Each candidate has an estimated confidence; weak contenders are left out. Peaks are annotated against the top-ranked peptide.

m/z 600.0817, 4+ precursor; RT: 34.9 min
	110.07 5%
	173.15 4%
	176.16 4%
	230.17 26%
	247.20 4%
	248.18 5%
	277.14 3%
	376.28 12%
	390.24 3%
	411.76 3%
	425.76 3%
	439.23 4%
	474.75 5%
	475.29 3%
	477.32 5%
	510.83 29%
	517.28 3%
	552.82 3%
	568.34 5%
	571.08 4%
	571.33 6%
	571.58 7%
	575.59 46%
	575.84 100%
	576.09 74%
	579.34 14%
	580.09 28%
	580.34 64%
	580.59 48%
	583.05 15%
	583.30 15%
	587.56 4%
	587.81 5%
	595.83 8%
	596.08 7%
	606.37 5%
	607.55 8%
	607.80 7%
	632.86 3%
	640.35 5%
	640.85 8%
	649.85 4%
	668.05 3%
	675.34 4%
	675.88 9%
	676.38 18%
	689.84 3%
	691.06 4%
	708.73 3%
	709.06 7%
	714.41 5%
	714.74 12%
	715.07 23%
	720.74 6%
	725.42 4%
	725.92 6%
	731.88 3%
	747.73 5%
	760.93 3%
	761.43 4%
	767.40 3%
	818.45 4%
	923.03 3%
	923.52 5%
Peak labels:
376.28 → y1 +K(tmt)
477.32 → y2 +T
606.37 → y3 +E
510.83 → y5²⁺ +GK(tmt)
568.34 → y6²⁺ +D
675.88 → y8²⁺ +SQ
725.42 → y9²⁺ +V
760.93 → y10²⁺ +A
923.03 → y13²⁺ +PLN
277.14 → b2²⁺ +(tmt)-S(ph)R
439.23 → b5²⁺ +PLN
474.75 → b6²⁺ +A
390.24 → b5-H3PO4²⁺
425.76 → b6-H3PO4²⁺
475.29 → b7-H3PO4²⁺
640.35 → b10-H3PO4²⁺
575.59 → precursor-H3PO4⁴⁺
595.83 → precursor-NH3⁴⁺
230.17 → whole tag
575.84 → precursor-H3PO4⁴⁺ isotope
576.09 → precursor-H3PO4⁴⁺ 2nd isotope
596.08 → precursor-NH3⁴⁺ isotope
640.85 → b10-H3PO4²⁺ isotope
725.92 → y9²⁺ isotope
761.43 → y10²⁺ isotope
923.52 → y13²⁺ isotope
Rank 1: (tmt)-S(ph)RPLNAVSQDGK(tmt)ETK(tmt)
Assignment confidence: confident
Modified residues: a TMT 6/10/11-plex tag on the N-terminus, phosphorylation on S1, a TMT 6/10/11-plex tag on K12 and a TMT 6/10/11-plex tag on K15
Molecular formula: C91[13C]12H177N25[15N]3O34P
Theoretical neutral mass: 2396.3033 Da
Mass error: -2.3 ppm
Explained intensity: 51%
Bond coverage: 9 of 14
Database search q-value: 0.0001
Precursor neutral mass: 2396.298 Da
Residues whose order the peaks leave open: S1-R2, P3-N5, S8-Q9, G11-K12

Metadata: Sample from Mus musculus. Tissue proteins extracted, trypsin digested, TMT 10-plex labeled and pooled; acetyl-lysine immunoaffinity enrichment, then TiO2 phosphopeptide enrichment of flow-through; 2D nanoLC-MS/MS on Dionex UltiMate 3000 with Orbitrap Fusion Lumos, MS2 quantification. Experimental condition: strain: C57BL/6J; material: quadriceps muscle; extract: TiO2 phosphopeptide enrichment (acetyl-lysine flow-through); sex: male; mixed groups: young, aged, aged + Corylin, pooled reference. Peptides were generated by digestion with trypsin. Recorded on Orbitrap Fusion Lumos.